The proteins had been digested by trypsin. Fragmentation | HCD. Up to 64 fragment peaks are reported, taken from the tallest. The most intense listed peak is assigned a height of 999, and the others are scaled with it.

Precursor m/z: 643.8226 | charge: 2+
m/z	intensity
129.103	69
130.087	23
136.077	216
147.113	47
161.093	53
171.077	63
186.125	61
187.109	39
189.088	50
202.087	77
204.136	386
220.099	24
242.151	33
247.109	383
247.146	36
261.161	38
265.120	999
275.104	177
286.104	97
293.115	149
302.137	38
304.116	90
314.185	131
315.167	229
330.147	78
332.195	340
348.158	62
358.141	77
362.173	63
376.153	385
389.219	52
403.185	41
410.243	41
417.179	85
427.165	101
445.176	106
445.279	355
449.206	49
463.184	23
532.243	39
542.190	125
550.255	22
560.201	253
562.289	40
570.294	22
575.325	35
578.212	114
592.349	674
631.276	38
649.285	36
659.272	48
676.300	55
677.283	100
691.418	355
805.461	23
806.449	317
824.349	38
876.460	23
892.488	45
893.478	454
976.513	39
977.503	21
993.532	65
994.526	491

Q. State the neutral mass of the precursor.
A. 1285.631 Da; that is (m/z − 1.00728) times 2.

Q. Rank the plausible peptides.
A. EYTSN[+0.9840]VFLQGK 99%

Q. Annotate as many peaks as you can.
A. 129.10 -> y(1)-18 | 130.09 -> y(1)-17 | 136.08 -> imm. Y | 147.11 -> y(1) | 161.09 -> internal-TS-28 | 171.08 -> internal-TS-18 | 186.13 -> y(2)-18 | 187.11 -> y(2)-17 | 189.09 -> internal-TS | 204.14 -> y(2) | 242.15 -> internal-LQ | 247.15 -> internal-VF | 261.16 -> internal-FL | 265.12 -> a(2) | 275.10 -> b(2)-18 | 286.10 -> internal-TSN[+0.9840]-18 | 293.12 -> b(2) | 302.14 -> internal-SN[+0.9840]V | 304.12 -> internal-TSN[+0.9840] | 314.19 -> y(3)-18 | 315.17 -> y(3)-17 | 332.20 -> y(3) | 362.17 -> internal-N[+0.9840]VF | 376.15 -> b(3)-18 | 389.22 -> internal-FLQ | 403.19 -> internal-TSN[+0.9840]V | 445.28 -> y(4) | 449.21 -> internal-SN[+0.9840]VF | 463.18 -> b(4)-18 | 570.29 -> y(10)-18^2 | 575.33 -> y(5)-17 | 578.21 -> b(5)-18 | 592.35 -> y(5) | 677.28 -> b(6)-18 | 691.42 -> y(6) | 806.45 -> y(7) | 824.35 -> b(7)-18 | 893.48 -> y(8) | 976.51 -> y(9)-18 | 977.50 -> y(9)-17 | 994.53 -> y(9)

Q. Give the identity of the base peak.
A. You are looking at a(2) at m/z 265.120, which corresponds to the first 2 residues (EY), charge 1+, minus CO.